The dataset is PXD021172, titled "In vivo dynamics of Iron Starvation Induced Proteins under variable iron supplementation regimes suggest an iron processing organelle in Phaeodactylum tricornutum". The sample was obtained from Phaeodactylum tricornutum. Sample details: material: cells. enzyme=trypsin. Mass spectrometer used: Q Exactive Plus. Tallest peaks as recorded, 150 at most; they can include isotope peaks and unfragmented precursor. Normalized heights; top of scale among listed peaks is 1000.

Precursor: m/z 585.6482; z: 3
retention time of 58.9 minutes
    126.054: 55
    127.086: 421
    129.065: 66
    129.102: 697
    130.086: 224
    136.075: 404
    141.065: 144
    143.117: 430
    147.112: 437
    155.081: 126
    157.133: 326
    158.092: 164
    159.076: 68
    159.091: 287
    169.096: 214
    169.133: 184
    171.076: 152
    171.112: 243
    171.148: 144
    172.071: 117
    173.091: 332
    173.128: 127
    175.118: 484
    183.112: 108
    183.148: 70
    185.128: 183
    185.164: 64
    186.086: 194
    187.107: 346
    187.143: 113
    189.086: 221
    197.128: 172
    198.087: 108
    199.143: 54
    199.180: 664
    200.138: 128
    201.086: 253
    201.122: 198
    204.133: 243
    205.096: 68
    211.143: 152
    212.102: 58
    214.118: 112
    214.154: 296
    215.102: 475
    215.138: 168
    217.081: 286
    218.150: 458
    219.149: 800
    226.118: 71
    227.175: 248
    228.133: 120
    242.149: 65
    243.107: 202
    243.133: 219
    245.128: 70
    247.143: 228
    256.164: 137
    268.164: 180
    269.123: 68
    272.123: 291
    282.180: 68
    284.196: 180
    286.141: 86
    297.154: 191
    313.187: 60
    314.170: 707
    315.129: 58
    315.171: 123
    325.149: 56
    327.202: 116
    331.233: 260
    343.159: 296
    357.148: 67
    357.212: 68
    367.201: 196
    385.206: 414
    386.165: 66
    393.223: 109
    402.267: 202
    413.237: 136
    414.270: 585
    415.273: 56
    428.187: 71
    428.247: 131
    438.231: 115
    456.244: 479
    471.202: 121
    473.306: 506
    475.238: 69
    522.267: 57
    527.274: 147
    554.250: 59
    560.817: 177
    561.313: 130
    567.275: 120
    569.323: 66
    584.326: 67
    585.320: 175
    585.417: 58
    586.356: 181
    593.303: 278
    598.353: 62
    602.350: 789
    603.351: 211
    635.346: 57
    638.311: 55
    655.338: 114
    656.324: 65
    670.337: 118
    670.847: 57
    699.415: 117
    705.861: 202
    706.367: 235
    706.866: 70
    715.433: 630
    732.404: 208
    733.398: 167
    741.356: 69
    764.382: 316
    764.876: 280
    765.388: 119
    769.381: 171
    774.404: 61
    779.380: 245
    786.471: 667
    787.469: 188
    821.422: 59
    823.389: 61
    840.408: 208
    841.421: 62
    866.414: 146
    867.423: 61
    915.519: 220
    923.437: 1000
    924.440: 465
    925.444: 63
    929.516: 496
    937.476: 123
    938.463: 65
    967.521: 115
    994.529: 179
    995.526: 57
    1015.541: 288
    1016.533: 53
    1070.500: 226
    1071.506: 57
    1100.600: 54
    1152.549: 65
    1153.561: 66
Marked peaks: 129.102 y1-H2O, 130.086 y1-NH3, 147.112 y1, 187.107 a2, 200.138 y2-H2O, 201.122 y2-NH3, 215.102 b2, 218.150 y2, 243.107 internal NGA, 256.164 internal AAI, 272.123 internal AEA, 313.187 internal VVN, 314.170 b3, 315.129 internal NAE, 315.171 b3 M+1, 327.202 internal AAIA, 331.233 y3, 357.148 internal NGAN, 385.206 internal AEAI, 386.165 internal ANAE, 402.267 y4, 413.237 b4, 473.306 y5, 527.274 b5, 567.275 b6-NH3, 602.350 y6, 603.351 y6 M+1, 638.311 b7-NH3, 655.338 b7, 715.433 y7, 769.381 b8, 786.471 y8, 787.469 y8 M+1, 823.389 b9-NH3, 915.519 y9, 1100.600 y11
Leading candidate: VDVVNGANAEAIEAAIAK
Confidence: 0.99
Alternative assignments: none
Formula: C75H127N21O27
Theoretical neutral mass: 1753.9210 Da
Precursor error: +1.0 ppm
Share of listed intensity explained: 32%
Cleavages seen: 15 of 17
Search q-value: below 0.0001
Source protein: Thioredoxin domain-containing protein (PTTT1_LOCUS14042, A0A8J9X0Y8)
Location: 153-170
Organism: Phaeodactylum tricornutum